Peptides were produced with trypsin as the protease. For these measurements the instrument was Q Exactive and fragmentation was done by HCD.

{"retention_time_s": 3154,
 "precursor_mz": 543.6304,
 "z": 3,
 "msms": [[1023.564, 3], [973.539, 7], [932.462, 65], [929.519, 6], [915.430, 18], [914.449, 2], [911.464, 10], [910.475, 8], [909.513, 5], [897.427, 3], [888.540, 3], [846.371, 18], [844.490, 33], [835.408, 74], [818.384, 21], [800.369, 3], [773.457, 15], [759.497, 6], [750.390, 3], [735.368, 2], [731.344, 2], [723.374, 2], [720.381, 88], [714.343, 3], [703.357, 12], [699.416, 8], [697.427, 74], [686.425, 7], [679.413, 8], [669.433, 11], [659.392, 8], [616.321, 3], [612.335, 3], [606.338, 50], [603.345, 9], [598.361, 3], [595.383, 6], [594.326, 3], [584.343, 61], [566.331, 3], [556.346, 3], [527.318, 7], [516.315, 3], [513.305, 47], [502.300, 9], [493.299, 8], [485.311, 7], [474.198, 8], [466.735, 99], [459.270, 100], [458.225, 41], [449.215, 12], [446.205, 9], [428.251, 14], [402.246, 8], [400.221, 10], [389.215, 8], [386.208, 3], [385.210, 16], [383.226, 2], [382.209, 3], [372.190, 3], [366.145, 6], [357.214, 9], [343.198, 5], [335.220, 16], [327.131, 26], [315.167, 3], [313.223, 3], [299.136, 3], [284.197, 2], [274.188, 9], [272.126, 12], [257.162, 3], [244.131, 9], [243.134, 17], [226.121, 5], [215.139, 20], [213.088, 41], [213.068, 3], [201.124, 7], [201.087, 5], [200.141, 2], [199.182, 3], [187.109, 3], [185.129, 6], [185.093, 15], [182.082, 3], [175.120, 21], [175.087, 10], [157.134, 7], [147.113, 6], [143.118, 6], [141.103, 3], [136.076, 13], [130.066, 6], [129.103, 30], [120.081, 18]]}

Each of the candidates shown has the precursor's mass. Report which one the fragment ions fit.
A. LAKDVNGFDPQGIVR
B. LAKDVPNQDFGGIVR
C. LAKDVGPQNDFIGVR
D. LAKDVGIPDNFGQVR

LAKDVGIPDNFGQVR, candidate D.

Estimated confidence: 0.99
Peak identities:
mz,ion
175.120,y1
274.188,y2
402.246,y3
459.270,y4
606.338,y5
720.381,y6
835.408,y7
932.462,y8
466.735,y8^2
185.129,b2
313.223,b3
428.251,b4
527.318,b5
584.343,b6
697.427,b7
909.513,b9
257.162,y2-17
703.357,y6-17
818.384,y7-17
914.449,y8-18
915.430,y8-17
458.225,y8-17^2
566.331,b6-18
679.413,b7-18
157.134,a2
556.346,a6
669.433,a7
185.093,internal-PD-28
200.141,internal-AK
213.088,internal-PD
244.131,internal-KD
272.126,internal-DVG
315.167,internal-AKD
327.131,internal-PDN
343.198,internal-KDV
385.210,internal-DVGI
400.221,internal-KDVG
474.198,internal-PDNF
120.081,Imm-F